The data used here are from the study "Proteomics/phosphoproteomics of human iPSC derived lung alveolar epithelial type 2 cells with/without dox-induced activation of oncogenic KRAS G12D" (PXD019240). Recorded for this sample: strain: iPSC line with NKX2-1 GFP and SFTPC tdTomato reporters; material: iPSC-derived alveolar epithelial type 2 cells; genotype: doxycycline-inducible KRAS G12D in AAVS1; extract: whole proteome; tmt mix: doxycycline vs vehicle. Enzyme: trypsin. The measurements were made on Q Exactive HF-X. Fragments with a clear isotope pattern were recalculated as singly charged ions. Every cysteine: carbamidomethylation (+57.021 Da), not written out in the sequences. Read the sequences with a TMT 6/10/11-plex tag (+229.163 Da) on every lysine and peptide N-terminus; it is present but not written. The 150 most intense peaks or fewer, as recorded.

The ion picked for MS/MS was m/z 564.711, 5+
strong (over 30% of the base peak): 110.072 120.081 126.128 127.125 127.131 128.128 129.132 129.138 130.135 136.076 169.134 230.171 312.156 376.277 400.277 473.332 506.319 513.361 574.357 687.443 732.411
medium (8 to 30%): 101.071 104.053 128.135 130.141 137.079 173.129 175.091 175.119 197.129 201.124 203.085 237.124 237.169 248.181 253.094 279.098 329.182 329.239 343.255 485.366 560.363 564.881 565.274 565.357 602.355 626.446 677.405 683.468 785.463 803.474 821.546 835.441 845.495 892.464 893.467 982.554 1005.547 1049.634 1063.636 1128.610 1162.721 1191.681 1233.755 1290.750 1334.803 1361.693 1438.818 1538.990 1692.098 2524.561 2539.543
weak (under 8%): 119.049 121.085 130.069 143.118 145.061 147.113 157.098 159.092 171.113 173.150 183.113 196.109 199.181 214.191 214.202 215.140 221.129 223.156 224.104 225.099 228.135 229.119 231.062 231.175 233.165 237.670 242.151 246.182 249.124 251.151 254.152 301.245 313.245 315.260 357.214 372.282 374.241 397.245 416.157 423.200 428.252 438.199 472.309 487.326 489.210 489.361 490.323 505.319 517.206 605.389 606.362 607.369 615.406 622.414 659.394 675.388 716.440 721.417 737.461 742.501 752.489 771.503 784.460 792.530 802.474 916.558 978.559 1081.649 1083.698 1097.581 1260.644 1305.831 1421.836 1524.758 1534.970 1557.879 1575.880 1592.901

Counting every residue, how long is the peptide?
Number of residues: 22.

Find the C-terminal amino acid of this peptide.
Lysine, K.

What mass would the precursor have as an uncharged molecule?
2818.519 Da = 5 × (m/z − 1.00728).

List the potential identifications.
VALIGSPVDLTYTYDHLGDSPK
ID confidence: 0.99

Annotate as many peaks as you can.
110.07	imm H
126.13	reporter
127.13	reporter
127.13	reporter
128.13	reporter
128.14	reporter
129.13	reporter
129.14	reporter
130.14	reporter
130.14	reporter
136.08	imm Y
137.08	imm Y 13C
143.12	internal-IG-CO
145.06	internal-GS
169.13	internal-PV-CO
171.11	internal-IG
197.13	internal-PV
201.12	internal-DL-CO
215.14	internal-LT
223.16	internal-HL-CO
225.10	internal-DH-CO
229.12	internal-DL
230.17	tag ion
231.18	tag ion 13C
237.17	y2 2+
237.67	y2 2+ 13C
251.15	internal-HL
253.09	internal-DH
279.10	internal-YD
301.25	a1
312.16	internal-PVD
329.24	b1
372.28	a2
376.28	y1
400.28	b2
416.16	internal-YDH
423.20	internal-DHLG
473.33	y2
485.37	a3
513.36	b3
517.21	internal-TYDH
560.36	y3
626.45	b4
675.39	y4
683.47	b5
732.41	y5
752.49	b6-H2O
845.50	y6
982.55	y7
1063.64	b9-H2O
1081.65	b9
1097.58	y8
1260.64	y9
1361.69	y10
1524.76	y11

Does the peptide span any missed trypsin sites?
Zero missed sites.

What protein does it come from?
NADH-ubiquinone oxidoreductase 75 kDa subunit, mitochondrial (NDUFS1, P28331), residues 429 to 450.